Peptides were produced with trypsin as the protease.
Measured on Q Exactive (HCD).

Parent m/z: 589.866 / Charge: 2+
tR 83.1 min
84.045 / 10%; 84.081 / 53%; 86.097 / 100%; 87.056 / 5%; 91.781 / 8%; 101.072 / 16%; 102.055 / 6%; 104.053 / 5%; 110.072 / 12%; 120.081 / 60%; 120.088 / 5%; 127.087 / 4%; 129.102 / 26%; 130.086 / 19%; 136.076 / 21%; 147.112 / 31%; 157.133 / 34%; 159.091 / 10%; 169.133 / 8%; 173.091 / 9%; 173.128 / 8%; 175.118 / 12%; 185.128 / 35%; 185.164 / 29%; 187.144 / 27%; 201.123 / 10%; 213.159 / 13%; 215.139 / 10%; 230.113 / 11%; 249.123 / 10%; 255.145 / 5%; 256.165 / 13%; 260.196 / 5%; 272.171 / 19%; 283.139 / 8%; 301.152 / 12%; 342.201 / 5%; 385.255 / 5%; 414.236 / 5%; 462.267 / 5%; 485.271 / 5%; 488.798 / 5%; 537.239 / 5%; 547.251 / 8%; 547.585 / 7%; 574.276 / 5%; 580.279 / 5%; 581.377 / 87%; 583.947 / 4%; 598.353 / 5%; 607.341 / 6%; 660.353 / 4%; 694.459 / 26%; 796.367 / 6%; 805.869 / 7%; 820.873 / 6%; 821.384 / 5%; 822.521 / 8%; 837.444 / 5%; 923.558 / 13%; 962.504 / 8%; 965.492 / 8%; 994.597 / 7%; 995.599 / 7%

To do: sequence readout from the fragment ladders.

A precursor at m/z 589.866 with charge 2+ means a neutral mass of 1177.717 Da.

y ladder, read from the C-terminal end, beginning with water plus a proton (19.018):
y1 175.118: +156.100 = R
y2 272.171: +97.053 = P
y3 385.255: +113.084 = L/I
y5 581.377: +196.122 = a gap (could be P + V, in either order)
y6 694.459: +113.082 = L/I
y7 822.521: +128.062 = Q
y8 923.558: +101.037 = T
y9 994.597: +71.039 = A
From: last y ion; to: whole peptide (MH+); difference: 184.13 = a gap (could be A + L/I, in either order)

b series, N-terminal end first, starting from the mass of a proton (1.007):
b2 185.128: +184.121 = a gap (could be A + L/I, in either order)
b3 256.165: +71.037 = A
b5 485.271: +229.106 = a gap (could be Q + T, in either order)
b6 598.353: +113.082 = L/I

Sequence with mass gaps: (184.121 Da)ATQL(196.122 Da)LPR. Each L may be isoleucine.

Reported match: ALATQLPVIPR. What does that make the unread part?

184.121: AL, 184.121 by calculation
196.122: PV, 196.121 by calculation
Its calculated mass is 1177.718 Da, and the precursor gives 1177.717.

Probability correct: 99%
Annotated peaks: 175.118 y1 | 272.171 y2 | 385.255 y3 | 581.377 y5 | 694.459 y6 | 822.521 y7 | 923.558 y8 | 994.597 y9 | 185.128 b2 | 256.165 b3 | 485.271 b5 | 598.353 b6 | 255.145 y2-NH3 | 488.798 y9-H2O++ | 157.133 a2 | 173.091 internal AT | 185.164 internal VI-CO | 213.159 internal VI | 230.113 internal TQ | 283.139 internal ATQ-H2O | 301.152 internal ATQ | 414.236 internal LATQ | 84.045 Q-NH3 immonium | 86.097 L/I immonium | 101.072 Q immonium | 995.599 y9 M+1